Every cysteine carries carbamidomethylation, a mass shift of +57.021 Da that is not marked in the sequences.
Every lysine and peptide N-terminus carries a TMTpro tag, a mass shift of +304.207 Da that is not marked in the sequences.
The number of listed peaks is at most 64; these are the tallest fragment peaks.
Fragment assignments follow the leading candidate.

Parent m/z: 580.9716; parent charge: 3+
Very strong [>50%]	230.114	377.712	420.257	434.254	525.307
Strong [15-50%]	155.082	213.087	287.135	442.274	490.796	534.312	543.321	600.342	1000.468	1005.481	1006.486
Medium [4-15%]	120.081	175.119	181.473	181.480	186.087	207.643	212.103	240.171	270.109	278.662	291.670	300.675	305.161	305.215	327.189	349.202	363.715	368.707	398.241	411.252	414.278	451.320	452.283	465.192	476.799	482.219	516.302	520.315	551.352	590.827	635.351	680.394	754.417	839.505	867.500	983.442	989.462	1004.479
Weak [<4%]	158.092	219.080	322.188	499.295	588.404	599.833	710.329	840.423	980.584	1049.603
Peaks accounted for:
230.11,y2+
287.14,y3+
442.27,b1+
543.32,b2+
600.34,b3+
300.68,b3++
349.20,b4++
754.42,b5+
377.71,b5++
867.50,b6+
434.25,b6++
980.58,b7+
490.80,b7++
534.31,b8++
599.83,b9++
635.35,b10++
212.10,y2-H2O+
213.09,y2-NH3+
270.11,y3-NH3+
525.31,b2-H2O+
291.67,b3-H2O++
368.71,b5-H2O++
1049.60,b8-H2O+
590.83,b9-H2O++
414.28,a1+
839.51,a6+
155.08,GP internal
158.09,AN-CO internal
186.09,AN internal
219.08,SM internal
305.22,tag ion
Plausible peptides:
1. HTGPGILSMANAGPN (99%)
Mods: only the fixed ones; Molecular formula: C68[13C]7H122N20[15N]2O23S; Calculated monoisotopic mass: 1739.8949 Da; Precursor mass error: -1.1 ppm; Backbone bonds with an ion: 12 of 14; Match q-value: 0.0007; Measured neutral mass: 1739.893 Da; Specificity: one end was not made by the enzyme; Residues whose order the peaks leave open: N11-A12, P14-N15

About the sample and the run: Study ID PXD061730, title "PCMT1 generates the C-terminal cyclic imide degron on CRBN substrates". Organisms in this study: Homo sapiens and Mus musculus. Conditions of this sample: run type: fraction series; material: hippocampus; tmt channels: wild type and Crbn knockout mice (4 each); fraction: 14. Digestion of the proteins employed trypsin. Instrument and fragmentation method: Orbitrap Eclipse, HCD.